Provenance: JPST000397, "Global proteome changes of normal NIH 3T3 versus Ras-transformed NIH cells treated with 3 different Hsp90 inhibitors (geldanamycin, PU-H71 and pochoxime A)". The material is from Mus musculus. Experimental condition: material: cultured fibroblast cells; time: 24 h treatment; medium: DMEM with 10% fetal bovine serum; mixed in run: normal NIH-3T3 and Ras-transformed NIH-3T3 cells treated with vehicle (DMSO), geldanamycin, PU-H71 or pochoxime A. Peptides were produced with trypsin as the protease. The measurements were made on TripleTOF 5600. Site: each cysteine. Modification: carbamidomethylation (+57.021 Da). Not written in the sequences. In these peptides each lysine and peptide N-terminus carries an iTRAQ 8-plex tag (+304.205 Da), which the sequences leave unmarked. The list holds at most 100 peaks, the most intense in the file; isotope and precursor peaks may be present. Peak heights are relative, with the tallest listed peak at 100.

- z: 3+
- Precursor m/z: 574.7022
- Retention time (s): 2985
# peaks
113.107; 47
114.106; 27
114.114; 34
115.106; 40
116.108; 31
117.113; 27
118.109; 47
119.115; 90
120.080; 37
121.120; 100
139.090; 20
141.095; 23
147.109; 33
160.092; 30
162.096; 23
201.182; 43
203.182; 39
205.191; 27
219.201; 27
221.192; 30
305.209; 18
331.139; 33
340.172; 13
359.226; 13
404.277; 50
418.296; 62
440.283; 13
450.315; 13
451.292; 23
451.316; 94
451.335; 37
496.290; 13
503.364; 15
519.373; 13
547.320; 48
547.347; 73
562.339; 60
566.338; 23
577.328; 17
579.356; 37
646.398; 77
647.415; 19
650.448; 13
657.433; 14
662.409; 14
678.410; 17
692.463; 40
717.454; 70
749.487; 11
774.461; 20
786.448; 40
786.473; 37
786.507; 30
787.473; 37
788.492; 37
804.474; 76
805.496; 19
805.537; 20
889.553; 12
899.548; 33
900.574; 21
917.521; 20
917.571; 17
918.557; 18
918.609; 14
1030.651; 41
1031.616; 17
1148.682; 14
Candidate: LEVASLLLQK (confident)
Mods: only the fixed ones
Elemental formula: C65[13C]14H140N18[15N]2O21
Precursor error: -3.7 ppm
Explained intensity: 53%
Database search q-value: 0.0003
Source protein: Ankyrin-3 (Ank3, G5E8K5)
Observed mass: 1721.085 Da
Residues whose order the peaks leave open: L8-Q9
Peak labels:
- 451.316: y1+
- 692.463: y3+
- 805.537: y4+
- 418.296: b1+
- 547.347: b2+
- 646.398: b3+
- 717.454: b4+
- 804.474: b5+
- 917.571: b6+
- 1030.651: b7+
- 562.339: y2-NH3+
- 786.473: b5-H2O+
- 899.548: b6-H2O+
- 113.107: tag reporter
- 114.106: tag reporter
- 114.114: tag reporter
- 115.106: tag reporter
- 116.108: tag reporter
- 117.113: tag reporter
- 118.109: tag reporter
- 119.115: tag reporter
- 121.120: tag reporter
- 787.473: b5-H2O+ isotope